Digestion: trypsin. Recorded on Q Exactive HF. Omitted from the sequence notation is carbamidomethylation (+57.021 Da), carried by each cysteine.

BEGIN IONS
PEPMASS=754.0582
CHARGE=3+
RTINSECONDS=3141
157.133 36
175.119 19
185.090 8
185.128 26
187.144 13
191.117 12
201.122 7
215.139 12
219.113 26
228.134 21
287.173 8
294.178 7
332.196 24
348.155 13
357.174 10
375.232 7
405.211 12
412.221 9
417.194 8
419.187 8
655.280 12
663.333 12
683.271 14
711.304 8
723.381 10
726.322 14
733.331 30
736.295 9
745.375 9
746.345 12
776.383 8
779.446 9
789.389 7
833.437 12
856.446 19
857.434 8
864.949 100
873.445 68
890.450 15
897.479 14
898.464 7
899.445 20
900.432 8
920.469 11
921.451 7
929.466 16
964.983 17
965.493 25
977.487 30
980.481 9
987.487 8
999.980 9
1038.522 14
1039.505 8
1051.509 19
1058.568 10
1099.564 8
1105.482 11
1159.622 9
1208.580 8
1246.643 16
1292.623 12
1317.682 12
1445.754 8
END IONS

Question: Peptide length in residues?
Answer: The peptide has 21 residues.

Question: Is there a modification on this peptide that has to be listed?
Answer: Negative.

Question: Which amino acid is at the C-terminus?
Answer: K, lysine.

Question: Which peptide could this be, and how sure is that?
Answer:
1. ALFAEPSVQASTGKPPQQEFK	99%

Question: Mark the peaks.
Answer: y2 (294.178), y6 (776.383), y7 (873.445), y9 (1058.568), y10 (1159.622), y11 (1246.643), y12 (1317.682), y13 (1445.754), y13++ (723.381), y16++ (864.949), y17++ (929.466), y18++ (964.983), y19++ (1038.522), b2 (185.128), b3 (332.196), y3-H2O (405.211), y16-NH3++ (856.446), y17-H2O++ (920.469), a2 (157.133), internal-PS (185.090), internal-FA-CO (191.117), internal-FA (219.113), internal-VQ (228.134), internal-TGK (287.173), internal-FAE (348.155), internal-PSVQ (412.221), y18++ iso1 (965.493)

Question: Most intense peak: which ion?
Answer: The peak at m/z 864.949 belongs to y16++, i.e. the last 16 residues (PSVQASTGKPPQQEFK), charge 2+.

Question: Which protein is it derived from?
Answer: Transporter (100118467, A0A7M7LLP7), residues 42 to 62.